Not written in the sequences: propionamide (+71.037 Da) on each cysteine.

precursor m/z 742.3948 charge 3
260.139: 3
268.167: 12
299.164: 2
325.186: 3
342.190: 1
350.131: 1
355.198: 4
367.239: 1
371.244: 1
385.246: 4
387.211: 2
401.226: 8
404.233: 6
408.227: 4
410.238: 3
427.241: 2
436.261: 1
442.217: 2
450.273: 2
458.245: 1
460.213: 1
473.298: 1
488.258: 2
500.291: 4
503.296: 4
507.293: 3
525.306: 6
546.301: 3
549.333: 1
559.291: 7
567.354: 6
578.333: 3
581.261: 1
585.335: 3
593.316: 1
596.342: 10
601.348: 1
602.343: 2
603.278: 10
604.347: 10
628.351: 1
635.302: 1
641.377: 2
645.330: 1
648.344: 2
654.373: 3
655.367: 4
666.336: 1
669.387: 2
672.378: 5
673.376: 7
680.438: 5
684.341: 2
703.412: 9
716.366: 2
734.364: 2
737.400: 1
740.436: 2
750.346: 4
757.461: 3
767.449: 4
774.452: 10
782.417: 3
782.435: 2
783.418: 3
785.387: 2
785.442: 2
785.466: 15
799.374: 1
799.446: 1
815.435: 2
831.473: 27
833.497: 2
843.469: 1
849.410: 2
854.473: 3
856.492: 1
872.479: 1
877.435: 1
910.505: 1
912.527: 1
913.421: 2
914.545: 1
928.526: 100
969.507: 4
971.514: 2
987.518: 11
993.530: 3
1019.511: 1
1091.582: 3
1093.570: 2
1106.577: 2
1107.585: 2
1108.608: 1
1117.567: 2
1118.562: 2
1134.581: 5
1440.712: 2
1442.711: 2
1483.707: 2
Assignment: ATLVCLISDFYPGAVTVAWK
Reliability: very high
Also possible: none found
Modified residues: only the fixed ones; Chemical formula: C105H161N23O28S; Precursor mass error: +1.1 ppm; Explained intensity: 61%; Stretches of unproven order: A1-V4, A18-K20
Fragment assignments: 404.233 -> y3 +AWK, 503.296 -> y4 +V, 604.347 -> y5 +T, 703.412 -> y6 +V, 774.452 -> y7 +A, 831.473 -> y8 +G, 928.526 -> y9 +P, 1091.582 -> y10 +Y, 546.301 -> y10^2, 1440.712 -> y13 +SDF, 385.246 -> b4, 559.291 -> b5 +C, 672.378 -> b6 +L, 785.466 -> b7 +I, 872.479 -> b8 +S, 987.518 -> b9 +D, 1134.581 -> b10 +F, 910.505 -> y9-H2O, 268.167 -> b3-H2O, 367.239 -> b4-H2O, 654.373 -> b6-H2O, 767.449 -> b7-H2O, 854.473 -> b8-H2O, 969.507 -> b9-H2O, 757.461 -> a7, 325.186 -> int(PGAV), 500.291 -> int(LVCL), 525.306 -> int(PGAVTV)

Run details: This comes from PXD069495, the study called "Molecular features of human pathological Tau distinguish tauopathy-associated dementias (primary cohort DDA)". The material is from Homo sapiens. Recorded for this sample: material: cerebral cortex; clinical group: Alzheimer disease; extract: sarkosyl-insoluble fraction. Proteins were cut into peptides with trypsin. Run on timsTOF Pro.